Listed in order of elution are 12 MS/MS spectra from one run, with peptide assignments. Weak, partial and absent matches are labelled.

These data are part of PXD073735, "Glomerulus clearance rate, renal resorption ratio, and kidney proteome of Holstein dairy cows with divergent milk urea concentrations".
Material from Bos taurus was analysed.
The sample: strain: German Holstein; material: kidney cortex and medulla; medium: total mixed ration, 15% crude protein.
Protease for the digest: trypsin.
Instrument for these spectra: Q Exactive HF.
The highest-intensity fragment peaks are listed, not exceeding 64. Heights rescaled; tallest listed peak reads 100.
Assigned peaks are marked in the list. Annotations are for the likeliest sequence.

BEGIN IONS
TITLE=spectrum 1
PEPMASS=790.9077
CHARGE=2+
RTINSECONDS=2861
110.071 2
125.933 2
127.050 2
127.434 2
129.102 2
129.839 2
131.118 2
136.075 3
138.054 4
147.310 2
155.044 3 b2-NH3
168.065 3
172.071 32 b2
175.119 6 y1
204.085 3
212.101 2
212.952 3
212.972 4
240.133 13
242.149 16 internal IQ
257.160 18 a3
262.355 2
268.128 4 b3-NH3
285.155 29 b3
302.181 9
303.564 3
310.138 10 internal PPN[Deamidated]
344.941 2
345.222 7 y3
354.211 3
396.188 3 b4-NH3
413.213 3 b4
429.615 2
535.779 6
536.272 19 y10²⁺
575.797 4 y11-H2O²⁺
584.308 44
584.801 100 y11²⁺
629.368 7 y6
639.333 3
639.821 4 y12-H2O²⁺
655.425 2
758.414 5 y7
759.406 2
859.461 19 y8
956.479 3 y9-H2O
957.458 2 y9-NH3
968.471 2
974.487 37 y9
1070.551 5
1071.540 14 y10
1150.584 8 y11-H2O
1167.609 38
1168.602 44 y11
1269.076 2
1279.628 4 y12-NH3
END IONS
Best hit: GNIQPPN[Deamidated]TEGNIGIR 99%
Intensity explained: 69%
Cleavages seen: 10 of 14
Measured neutral mass: 1579.801 Da

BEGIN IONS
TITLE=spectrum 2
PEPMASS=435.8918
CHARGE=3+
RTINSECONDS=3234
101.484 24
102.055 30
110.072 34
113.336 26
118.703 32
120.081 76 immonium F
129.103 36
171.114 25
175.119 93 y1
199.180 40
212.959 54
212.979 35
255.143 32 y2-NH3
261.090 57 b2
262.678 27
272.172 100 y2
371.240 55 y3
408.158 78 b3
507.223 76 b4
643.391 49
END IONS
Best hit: PM[Dioxidation]FVVNTNVPR 85%; or another sequence or form 15%
Intensity explained: 58%
Cleavages seen: 6 of 10
Measured neutral mass: 1304.654 Da

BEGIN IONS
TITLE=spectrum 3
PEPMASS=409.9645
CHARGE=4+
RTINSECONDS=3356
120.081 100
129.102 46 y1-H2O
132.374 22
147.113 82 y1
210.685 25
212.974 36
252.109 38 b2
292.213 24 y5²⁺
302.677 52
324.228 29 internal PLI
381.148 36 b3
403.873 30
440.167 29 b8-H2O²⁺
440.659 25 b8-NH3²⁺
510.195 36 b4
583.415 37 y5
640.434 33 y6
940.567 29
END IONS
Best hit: HNEETGDNVGPLIIK selected as M+1 90%
Intensity explained: 59%
Cleavages seen: 6 of 14
Measured neutral mass: 1635.829 Da (M+1 peak)

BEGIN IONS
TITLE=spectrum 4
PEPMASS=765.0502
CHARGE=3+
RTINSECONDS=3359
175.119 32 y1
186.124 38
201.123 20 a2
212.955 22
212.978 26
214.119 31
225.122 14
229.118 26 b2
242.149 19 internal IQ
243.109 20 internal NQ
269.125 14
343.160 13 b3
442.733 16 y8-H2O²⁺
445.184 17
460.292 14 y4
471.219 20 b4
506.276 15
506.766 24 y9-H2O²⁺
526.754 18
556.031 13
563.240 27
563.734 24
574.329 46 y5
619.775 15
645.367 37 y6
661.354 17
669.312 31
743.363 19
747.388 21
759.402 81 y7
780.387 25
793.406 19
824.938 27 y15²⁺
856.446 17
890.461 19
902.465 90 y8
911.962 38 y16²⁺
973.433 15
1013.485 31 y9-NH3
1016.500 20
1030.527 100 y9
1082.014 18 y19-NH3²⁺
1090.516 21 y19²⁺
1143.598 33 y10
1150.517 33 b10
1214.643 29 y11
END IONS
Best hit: IDNQC[Propionamide]PSHLAIQE[Methyl]NANTLAR 90%
Intensity explained: 62%
Cleavages seen: 14 of 19
Measured neutral mass: 2292.129 Da

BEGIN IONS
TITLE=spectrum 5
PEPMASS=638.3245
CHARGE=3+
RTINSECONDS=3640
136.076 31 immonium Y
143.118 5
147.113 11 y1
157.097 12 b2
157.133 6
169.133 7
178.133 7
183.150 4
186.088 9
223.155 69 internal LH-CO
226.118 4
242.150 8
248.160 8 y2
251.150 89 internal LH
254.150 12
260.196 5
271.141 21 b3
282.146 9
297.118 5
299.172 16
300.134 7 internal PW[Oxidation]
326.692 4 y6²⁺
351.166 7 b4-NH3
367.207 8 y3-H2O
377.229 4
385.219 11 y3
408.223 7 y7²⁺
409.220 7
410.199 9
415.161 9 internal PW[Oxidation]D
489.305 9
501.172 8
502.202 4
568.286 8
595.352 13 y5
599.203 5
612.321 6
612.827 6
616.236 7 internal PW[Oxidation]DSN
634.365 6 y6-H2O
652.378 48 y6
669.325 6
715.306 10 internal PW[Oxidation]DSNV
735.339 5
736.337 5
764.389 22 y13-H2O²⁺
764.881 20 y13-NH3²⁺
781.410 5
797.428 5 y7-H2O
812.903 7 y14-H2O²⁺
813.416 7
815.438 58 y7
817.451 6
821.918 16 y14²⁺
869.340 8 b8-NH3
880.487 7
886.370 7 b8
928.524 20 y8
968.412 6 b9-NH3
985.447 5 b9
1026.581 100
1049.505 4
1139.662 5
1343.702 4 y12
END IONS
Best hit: VGNPW[Oxidation]DSNVLYGPLHTK 65%; or VGNP[Oxidation]WDSNVLYGPLHTK 5%; or another sequence or form 30%
Too few site-determining ions to place the modification firmly.
Measured neutral mass: 1911.952 Da

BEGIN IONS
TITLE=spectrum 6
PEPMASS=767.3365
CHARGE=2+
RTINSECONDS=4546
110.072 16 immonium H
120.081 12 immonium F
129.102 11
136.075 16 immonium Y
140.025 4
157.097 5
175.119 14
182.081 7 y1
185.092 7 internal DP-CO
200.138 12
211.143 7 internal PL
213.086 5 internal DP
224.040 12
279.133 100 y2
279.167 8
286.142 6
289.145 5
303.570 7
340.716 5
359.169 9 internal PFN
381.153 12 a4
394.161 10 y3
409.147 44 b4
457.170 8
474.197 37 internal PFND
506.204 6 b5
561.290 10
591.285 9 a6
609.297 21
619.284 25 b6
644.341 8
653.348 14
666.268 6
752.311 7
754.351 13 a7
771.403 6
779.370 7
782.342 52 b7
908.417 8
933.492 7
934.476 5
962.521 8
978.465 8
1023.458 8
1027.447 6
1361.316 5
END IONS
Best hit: [Formyl]-DAGHPLYPFNDPY 85%; or another sequence or form 15%
Intensity explained: 63%
Cleavages seen: 7 of 12
Measured neutral mass: 1532.658 Da

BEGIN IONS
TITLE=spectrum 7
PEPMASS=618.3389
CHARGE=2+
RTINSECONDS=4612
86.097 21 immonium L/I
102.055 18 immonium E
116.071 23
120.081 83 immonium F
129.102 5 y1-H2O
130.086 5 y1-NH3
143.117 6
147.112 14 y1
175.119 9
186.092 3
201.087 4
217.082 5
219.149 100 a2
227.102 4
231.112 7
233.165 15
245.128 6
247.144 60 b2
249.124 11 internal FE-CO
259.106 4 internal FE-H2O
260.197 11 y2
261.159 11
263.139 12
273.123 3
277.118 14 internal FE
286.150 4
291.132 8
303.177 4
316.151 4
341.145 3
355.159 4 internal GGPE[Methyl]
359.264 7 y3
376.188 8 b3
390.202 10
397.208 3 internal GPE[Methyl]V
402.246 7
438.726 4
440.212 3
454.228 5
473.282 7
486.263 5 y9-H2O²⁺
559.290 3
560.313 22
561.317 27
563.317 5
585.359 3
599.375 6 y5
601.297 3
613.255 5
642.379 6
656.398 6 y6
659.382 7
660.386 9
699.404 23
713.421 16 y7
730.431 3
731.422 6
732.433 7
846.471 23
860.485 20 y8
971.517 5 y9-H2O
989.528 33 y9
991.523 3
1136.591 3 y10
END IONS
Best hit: VFEFGGPE[Methyl]VLK 50%; or VFE[Methyl]FGGPEVLK 35%; or another sequence or form 15%
Too few site-determining ions to place the modification firmly.
Measured neutral mass: 1234.663 Da

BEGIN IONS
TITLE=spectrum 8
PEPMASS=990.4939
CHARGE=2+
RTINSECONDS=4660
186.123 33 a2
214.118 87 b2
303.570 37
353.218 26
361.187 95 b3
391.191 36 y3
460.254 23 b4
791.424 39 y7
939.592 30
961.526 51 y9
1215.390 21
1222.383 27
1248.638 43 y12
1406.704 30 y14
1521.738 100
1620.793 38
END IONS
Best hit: NVFVNGTTGEGLSLSISER 90%
Intensity explained: 61%
Cleavages seen: 8 of 18
Measured neutral mass: 1978.973 Da

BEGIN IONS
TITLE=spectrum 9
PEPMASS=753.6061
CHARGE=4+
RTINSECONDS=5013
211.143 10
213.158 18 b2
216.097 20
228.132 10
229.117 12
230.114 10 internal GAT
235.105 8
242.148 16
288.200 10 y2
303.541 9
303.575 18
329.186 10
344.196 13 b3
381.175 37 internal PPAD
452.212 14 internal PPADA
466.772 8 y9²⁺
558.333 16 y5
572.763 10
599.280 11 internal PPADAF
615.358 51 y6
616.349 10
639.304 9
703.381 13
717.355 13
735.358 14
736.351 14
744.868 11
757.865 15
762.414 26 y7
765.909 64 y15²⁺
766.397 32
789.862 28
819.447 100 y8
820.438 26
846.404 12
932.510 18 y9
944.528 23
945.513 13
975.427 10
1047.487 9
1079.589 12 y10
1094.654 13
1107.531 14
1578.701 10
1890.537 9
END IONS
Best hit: IVMVGDGATDM[Oxidation]EAC[Propionamide]PPADAFIGFGGNVIR selected as M+1 75%; or IVM[Oxidation]VGDGATDMEAC[Propionamide]PPADAFIGFGGNVIR selected as M+1 15%
Too few site-determining ions to place the modification firmly.
Measured neutral mass: 3010.395 Da (M+1 peak)

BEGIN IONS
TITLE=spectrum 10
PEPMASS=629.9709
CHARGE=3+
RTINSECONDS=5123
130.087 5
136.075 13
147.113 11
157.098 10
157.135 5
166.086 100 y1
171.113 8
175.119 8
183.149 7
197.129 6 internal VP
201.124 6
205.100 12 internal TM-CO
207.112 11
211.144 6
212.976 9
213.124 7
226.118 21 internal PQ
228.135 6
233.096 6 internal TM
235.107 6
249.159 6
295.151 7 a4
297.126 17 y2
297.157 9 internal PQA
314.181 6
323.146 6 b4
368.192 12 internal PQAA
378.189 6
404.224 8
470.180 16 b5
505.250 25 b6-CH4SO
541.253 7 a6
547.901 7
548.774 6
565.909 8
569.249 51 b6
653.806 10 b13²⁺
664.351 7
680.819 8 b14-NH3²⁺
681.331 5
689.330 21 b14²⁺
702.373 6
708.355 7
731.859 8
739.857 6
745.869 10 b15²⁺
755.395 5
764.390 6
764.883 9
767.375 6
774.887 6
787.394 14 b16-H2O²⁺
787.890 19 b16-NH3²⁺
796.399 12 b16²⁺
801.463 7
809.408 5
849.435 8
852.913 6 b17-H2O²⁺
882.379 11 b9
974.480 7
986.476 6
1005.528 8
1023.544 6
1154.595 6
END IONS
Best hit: GAGHM[Oxidation]VPTDKPQAALTMF 98%
Intensity explained: 58%
Cleavages seen: 9 of 17
Measured neutral mass: 1886.891 Da

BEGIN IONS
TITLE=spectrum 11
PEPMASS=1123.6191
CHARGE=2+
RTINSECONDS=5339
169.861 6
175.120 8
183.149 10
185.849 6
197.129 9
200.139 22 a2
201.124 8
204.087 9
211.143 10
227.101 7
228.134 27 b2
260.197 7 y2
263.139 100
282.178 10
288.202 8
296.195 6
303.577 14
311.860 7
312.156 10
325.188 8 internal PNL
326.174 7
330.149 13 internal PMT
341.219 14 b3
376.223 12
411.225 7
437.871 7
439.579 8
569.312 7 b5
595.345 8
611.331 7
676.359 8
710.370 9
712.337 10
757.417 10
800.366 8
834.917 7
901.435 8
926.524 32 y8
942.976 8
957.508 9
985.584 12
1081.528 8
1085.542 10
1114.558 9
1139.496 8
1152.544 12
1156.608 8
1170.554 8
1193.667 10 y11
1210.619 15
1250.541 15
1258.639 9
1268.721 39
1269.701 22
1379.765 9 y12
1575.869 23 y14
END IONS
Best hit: NILPMTPVWAPVPNLNLDLK selected as M+1 90%
Intensity explained: 24%
Cleavages seen: 8 of 19
Measured neutral mass: 2245.224 Da (M+1 peak)

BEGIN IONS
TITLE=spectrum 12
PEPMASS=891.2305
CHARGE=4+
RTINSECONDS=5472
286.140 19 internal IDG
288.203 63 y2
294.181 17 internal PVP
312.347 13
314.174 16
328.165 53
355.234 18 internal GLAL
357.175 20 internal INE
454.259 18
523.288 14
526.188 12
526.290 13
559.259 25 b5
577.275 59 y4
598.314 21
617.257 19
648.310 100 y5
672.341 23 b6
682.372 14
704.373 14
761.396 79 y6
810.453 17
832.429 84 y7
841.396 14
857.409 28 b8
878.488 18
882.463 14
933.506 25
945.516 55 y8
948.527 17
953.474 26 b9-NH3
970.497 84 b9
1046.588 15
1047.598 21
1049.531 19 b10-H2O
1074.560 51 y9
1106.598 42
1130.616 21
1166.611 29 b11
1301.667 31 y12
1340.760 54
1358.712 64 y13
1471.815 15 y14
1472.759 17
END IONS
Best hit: AMINEIANLPVPTIAAIDGLALGGGLELALAC[Propionamide]DIR selected as M+2 90%
Intensity explained: 65%
Cleavages seen: 15 of 34
Measured neutral mass: 3560.893 Da (M+2 peak)